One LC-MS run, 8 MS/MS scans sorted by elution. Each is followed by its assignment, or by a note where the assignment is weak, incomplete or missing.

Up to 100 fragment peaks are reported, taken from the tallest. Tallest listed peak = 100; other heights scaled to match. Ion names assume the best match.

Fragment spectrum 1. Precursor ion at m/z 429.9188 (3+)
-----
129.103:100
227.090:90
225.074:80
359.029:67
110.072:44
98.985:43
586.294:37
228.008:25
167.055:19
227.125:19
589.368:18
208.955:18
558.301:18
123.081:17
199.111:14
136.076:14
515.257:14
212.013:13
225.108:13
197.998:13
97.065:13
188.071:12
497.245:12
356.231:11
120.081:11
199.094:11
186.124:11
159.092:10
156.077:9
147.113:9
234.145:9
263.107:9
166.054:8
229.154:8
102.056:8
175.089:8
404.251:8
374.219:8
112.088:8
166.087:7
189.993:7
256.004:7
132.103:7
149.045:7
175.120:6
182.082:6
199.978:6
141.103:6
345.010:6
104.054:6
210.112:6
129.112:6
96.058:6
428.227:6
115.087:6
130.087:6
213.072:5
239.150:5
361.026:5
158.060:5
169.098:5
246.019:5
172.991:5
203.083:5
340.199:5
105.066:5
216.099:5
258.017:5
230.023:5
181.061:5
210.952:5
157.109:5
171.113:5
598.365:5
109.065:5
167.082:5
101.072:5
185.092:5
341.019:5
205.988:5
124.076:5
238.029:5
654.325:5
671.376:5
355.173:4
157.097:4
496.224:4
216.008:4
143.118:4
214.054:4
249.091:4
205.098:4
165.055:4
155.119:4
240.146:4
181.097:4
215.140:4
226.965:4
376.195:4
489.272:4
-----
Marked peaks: 147.113 y1+ | 234.145 y2+ | 404.251 y4+ | 589.368 y6+ | 428.227 b4+ | 515.257 b5+ | 586.294 b6+ | 129.103 y1-H2O+ | 130.087 y1-NH3+ | 497.245 b5-H2O+ | 129.112 a1+ | 558.301 a6+ | 102.056 immonium E | 112.088 immonium R-NH3
Suggested sequence: REAASAIGKAVSK (90%)
Mods: none
Error: +3.0 ppm
Share of listed intensity explained: 22%
Backbone bonds with an ion: 7 of 12
Measured neutral mass: 1286.735 Da
Stretches of unproven order: R1-A4, G8-K9, A10-V11

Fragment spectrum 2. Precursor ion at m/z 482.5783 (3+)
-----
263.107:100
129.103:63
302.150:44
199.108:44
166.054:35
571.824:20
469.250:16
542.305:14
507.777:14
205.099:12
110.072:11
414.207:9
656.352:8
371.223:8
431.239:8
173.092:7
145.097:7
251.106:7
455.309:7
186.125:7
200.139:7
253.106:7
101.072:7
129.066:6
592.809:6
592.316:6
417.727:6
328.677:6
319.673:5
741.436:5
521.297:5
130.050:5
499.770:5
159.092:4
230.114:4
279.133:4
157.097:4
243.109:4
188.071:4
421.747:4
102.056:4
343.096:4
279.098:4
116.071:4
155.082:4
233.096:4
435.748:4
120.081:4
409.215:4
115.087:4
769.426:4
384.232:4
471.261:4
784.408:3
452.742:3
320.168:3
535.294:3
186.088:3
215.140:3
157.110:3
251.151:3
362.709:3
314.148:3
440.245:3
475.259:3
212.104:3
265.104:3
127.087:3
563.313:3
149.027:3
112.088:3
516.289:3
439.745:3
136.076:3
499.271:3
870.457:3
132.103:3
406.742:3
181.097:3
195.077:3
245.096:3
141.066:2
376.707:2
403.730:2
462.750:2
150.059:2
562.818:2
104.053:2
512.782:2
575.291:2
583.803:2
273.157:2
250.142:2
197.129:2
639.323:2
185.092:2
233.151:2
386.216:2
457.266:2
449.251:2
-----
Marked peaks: 166.054 y1+ | 263.107 y2+ | 414.207 b4+ | 542.305 b5+ | 656.352 b6+ | 328.677 b6++ | 769.426 b7+ | 435.748 b8++ | 471.261 b9++ | 499.770 b10++ | 535.294 b11++ | 592.316 b12++ | 199.108 y2-CH4SO+ | 245.096 y2-H2O+ | 639.323 b6-NH3+ | 319.673 b6-H2O++ | 320.168 b6-NH3++ | 376.707 b7-NH3++ | 462.750 b9-NH3++ | 583.803 b12-NH3++ | 386.216 a4+ | 741.436 a7+ | 212.104 int. TAG-H2O | 230.114 int. TAG | 243.109 int. GAN | 314.148 int. AGAN | 102.056 immonium E | 104.053 immonium M | 112.088 immonium R-NH3
Suggested sequence: REGAKNITAGANPM[Oxidation] (99%)
Mods: oxidation on M14
Error: +2.6 ppm
Share of listed intensity explained: 41%
Backbone bonds with an ion: 10 of 13
Measured neutral mass: 1444.713 Da
Stretches of unproven order: R1-A4

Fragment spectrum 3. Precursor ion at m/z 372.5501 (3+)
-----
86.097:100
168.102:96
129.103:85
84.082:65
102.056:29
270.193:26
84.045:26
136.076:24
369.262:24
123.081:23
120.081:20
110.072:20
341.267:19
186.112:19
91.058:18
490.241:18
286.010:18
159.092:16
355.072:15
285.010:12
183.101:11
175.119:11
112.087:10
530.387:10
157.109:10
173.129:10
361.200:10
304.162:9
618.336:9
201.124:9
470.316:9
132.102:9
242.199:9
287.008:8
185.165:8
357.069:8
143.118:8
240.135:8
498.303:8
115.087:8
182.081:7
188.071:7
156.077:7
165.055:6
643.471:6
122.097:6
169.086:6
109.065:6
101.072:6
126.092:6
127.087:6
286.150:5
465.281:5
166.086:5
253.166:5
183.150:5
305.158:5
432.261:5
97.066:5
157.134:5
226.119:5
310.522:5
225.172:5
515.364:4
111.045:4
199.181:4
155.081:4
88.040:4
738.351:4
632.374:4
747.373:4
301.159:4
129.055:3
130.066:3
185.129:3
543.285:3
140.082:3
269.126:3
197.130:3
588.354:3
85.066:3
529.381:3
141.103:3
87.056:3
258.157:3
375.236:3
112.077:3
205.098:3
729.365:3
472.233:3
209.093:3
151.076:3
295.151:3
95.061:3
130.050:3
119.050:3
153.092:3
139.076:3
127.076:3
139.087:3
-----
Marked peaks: 205.098 y1+ | 361.200 y2+ | 490.241 y3+ | 618.336 y4+ | 747.373 y5+ | 270.193 b2+ | 369.262 b3+ | 498.303 b4+ | 472.233 y3-H2O+ | 301.159 y4-NH3++ | 729.365 y5-H2O+ | 253.166 b2-NH3+ | 127.087 b2-NH3++ | 242.199 a2+ | 341.267 a3+ | 543.285 int. EKER | 84.045 immonium E-H2O | 84.082 immonium K-NH3 | 86.097 immonium L/I | 102.056 immonium E | 112.087 immonium R-NH3 | 159.092 immonium W
Suggested sequence: RLVEKERW (98%)
Mods: none
Error: +3.3 ppm
Share of listed intensity explained: 36%
Backbone bonds with an ion: 6 of 7
Measured neutral mass: 1114.628 Da
Stretches of unproven order: R1-L2

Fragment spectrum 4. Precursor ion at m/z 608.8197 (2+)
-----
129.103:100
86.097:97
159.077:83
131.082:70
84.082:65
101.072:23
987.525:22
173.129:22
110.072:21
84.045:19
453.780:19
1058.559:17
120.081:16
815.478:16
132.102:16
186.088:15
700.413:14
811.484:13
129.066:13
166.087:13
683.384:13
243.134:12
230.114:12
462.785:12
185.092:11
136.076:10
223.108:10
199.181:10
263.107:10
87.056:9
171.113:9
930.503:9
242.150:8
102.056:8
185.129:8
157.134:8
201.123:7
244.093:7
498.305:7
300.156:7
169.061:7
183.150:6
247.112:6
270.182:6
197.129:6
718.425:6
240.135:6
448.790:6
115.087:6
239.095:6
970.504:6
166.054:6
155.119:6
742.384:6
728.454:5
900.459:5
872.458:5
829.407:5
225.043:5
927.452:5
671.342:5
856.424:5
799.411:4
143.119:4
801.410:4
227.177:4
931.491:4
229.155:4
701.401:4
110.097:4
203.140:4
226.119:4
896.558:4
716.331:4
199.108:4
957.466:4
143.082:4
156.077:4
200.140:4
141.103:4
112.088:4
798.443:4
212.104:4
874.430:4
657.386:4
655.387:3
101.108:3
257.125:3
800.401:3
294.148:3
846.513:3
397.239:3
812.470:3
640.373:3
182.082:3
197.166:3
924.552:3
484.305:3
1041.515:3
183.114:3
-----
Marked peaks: 132.102 y1+ | 728.454 y7+ | 815.478 y8+ | 930.503 y9+ | 987.525 y10+ | 1058.559 y11+ | 159.077 b2+ | 230.114 b3+ | 716.331 b8+ | 829.407 b9+ | 900.459 b10+ | 957.466 b11+ | 242.150 y2-H2O+ | 243.134 y2-NH3+ | 300.156 y3-NH3+ | 640.373 y6-NH3+ | 798.443 y8-NH3+ | 970.504 y10-NH3+ | 212.104 b3-H2O+ | 131.082 a2+ | 872.458 a10+ | 244.093 int. AGD | 257.125 int. AGQ | 84.045 immonium Q-NH3 | 86.097 immonium L/I | 101.072 immonium Q | 112.088 immonium R-NH3
Suggested sequence: SAAGDSARLAGQL (99%)
Mods: none
Error: +3.4 ppm
Share of listed intensity explained: 42%
Backbone bonds with an ion: 10 of 12
Measured neutral mass: 1215.625 Da
Stretches of unproven order: S1-A2, A7-R8

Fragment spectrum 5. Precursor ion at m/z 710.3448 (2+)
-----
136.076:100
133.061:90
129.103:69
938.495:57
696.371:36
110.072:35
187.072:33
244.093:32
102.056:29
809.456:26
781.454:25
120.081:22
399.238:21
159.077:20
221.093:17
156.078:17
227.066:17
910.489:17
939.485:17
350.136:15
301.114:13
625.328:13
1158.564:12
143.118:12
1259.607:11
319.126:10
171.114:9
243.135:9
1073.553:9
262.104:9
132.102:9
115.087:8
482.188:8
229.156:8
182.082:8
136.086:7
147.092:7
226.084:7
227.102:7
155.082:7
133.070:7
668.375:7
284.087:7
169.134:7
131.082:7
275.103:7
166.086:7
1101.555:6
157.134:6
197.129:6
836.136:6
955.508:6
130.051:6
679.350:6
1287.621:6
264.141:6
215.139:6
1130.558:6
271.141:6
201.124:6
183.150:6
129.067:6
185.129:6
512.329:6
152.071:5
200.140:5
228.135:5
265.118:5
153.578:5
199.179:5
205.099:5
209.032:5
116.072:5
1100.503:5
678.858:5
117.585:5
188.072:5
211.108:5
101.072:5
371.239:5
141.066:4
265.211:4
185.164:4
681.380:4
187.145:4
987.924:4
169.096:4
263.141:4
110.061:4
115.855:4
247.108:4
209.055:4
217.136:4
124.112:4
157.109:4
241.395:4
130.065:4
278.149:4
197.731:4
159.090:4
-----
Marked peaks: 133.061 y1+ | 262.104 y2+ | 319.126 y3+ | 482.188 y4+ | 399.238 b3+ | 625.328 b5+ | 696.371 b6+ | 809.456 b7+ | 938.495 b8+ | 1101.555 b9+ | 1158.564 b10+ | 1287.621 b11+ | 244.093 y2-H2O+ | 301.114 y3-H2O+ | 679.350 b6-NH3+ | 371.239 a3+ | 668.375 a6+ | 781.454 a7+ | 350.136 int. EYG | 102.056 immonium E | 136.076 immonium Y
Suggested sequence: RIEPEAIEYGEN (99%)
Mods: none
Error: +5.1 ppm
Share of listed intensity explained: 44%
Backbone bonds with an ion: 8 of 11
Measured neutral mass: 1418.675 Da
Stretches of unproven order: R1-E3, P4-E5

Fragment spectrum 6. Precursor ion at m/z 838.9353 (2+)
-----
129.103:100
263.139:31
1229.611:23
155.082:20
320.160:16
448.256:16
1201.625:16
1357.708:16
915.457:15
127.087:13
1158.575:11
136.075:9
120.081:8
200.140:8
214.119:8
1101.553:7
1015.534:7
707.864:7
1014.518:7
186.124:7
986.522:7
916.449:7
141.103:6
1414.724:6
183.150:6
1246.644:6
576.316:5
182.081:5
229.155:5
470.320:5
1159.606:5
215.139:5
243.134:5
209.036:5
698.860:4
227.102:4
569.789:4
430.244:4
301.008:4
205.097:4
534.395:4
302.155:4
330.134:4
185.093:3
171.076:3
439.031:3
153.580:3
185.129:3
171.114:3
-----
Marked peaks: -
Suggested sequence: unassigned
Measured neutral mass: 1675.856 Da

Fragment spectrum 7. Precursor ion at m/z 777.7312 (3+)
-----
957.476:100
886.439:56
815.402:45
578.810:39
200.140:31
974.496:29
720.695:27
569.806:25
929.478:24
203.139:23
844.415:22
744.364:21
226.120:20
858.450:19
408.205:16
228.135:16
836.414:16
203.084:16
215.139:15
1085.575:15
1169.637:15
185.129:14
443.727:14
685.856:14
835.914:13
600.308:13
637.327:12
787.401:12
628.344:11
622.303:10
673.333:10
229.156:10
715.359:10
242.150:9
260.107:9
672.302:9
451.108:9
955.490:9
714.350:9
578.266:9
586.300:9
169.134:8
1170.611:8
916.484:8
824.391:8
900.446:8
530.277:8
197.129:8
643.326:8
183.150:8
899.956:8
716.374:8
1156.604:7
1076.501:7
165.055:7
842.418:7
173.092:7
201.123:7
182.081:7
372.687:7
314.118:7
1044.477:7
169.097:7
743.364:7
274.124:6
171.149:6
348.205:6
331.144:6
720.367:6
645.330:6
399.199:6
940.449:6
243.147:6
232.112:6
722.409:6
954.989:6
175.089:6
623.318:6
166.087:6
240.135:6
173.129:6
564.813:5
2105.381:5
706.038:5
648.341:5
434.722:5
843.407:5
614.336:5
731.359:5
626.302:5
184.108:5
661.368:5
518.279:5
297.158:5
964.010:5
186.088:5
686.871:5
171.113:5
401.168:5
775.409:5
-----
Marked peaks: 203.139 y2+ | 661.368 y6+ | 775.409 y7+ | 1076.501 y10+ | 720.367 y21+++ | 173.092 b2+ | 586.300 b5+ | 673.333 b6+ | 744.364 b7+ | 372.687 b7++ | 815.402 b8+ | 408.205 b8++ | 886.439 b9+ | 443.727 b9++ | 957.476 b10+ | 1085.575 b11+ | 1156.604 b12+ | 578.810 b12++ | 628.344 b13++ | 685.856 b14++ | 743.364 b15++ | 835.914 b17++ | 899.956 b18++ | 185.129 y2-H2O+ | 399.199 b8-H2O++ | 434.722 b9-H2O++ | 940.449 b10-NH3+ | 569.806 b12-H2O++ | 954.989 b19-H2O++ | 955.490 b19-NH3++ | 645.330 a6+ | 716.374 a7+ | 787.401 a8+ | 929.478 a10+ | 171.113 int. AV | 175.089 int. MA-CO | 186.088 int. AN | 200.140 int. AK | 203.084 int. MA | 232.112 int. QM-CO | 243.147 int. NK | 260.107 int. QM | 274.124 int. MAA | 331.144 int. QMA | 401.168 int. AVDD | 836.414 b17++ 13C
Suggested sequence: TARQESAAAAKAVDDANKQMAAL (99%)
Mods: none
Error: +3.0 ppm
Share of listed intensity explained: 58%
Backbone bonds with an ion: 16 of 22
Measured neutral mass: 2330.172 Da
Stretches of unproven order: T1-A2, R3-E5, Q19-A21, A22-L23

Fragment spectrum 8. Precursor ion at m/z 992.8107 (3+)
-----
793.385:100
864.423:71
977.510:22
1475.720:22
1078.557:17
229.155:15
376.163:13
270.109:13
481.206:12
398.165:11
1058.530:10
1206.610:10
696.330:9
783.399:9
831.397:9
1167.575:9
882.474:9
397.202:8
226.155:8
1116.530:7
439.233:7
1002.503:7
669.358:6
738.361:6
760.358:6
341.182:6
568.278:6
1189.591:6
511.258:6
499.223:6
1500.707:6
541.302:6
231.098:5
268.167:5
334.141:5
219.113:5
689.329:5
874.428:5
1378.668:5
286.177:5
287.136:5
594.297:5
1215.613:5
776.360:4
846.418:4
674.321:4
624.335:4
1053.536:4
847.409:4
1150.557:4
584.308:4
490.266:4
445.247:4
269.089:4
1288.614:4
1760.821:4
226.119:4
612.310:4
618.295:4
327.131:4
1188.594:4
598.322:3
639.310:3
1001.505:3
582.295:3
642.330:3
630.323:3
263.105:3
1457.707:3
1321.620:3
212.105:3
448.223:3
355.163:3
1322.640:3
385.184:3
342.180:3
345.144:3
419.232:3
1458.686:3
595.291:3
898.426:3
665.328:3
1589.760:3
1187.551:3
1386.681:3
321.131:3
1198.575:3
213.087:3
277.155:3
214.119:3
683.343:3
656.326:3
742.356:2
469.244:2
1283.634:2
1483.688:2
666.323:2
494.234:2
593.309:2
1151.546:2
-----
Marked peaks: 439.233 y3+ | 568.278 y4+ | 639.310 y5+ | 696.330 y6+ | 793.385 y7+ | 397.202 y7++ | 864.423 y8+ | 977.510 y9+ | 1078.557 y10+ | 1206.610 y11+ | 1321.620 y12+ | 1378.668 y13+ | 1475.720 y14+ | 738.361 y14++ | 1589.760 y15+ | 1760.821 y17+ | 1151.546 y23++ | 219.113 b2+ | 334.141 b3+ | 674.321 b6+ | 874.428 b8+ | 1002.503 b10+ | 1116.530 b11+ | 1215.613 b12+ | 1386.681 b14+ | 1500.707 b15+ | 776.360 y7-NH3+ | 846.418 y8-H2O+ | 847.409 y8-NH3+ | 1188.594 y11-H2O+ | 1189.591 y11-NH3+ | 595.291 y11-NH3++ | 1457.707 y14-H2O+ | 1458.686 y14-NH3+ | 1198.575 b12-NH3+ | 1483.688 b15-NH3+ | 742.356 b15-NH3++ | 212.105 int. NP | 213.087 int. DP | 214.119 int. NV | 226.119 int. APG | 226.155 int. PK | 263.105 int. FD | 268.167 int. TIA-H2O | 270.109 int. PGD | 286.177 int. TIA | 327.131 int. DQT-H2O | 341.182 int. DPK | 342.180 int. GANV | 345.144 int. DQT | 355.163 int. PGAE | 385.184 int. NVGN | 398.165 int. PGDQ | 541.302 int. PKDSL | 598.322 int. PKDSLG | 612.310 int. PGAERT
Suggested sequence: AFDPKDSLGANVGNNPGDQTIAPGAERTY selected as M+1 (99%)
Mods: none
Share of listed intensity explained: 69%
Backbone bonds with an ion: 20 of 28
Measured neutral mass: 2975.410 Da (M+1 peak)
Stretches of unproven order: A1-F2, P4-D6, S7-L8, G9-A10, G13-N14, R27-Y29

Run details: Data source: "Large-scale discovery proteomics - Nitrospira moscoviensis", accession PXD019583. The material is from Nitrospira moscoviensis. Sample details: strain: M-1; genome: NZ_CP011801.1; material: cells; medium: NOB mineral salts medium with nitrite; setting: membrane bioreactor, steady state; extract: membrane protein fraction (DDM solubilised). Protein digestion was performed with chymotrypsin. The experiment used Q Exactive as its mass spectrometer.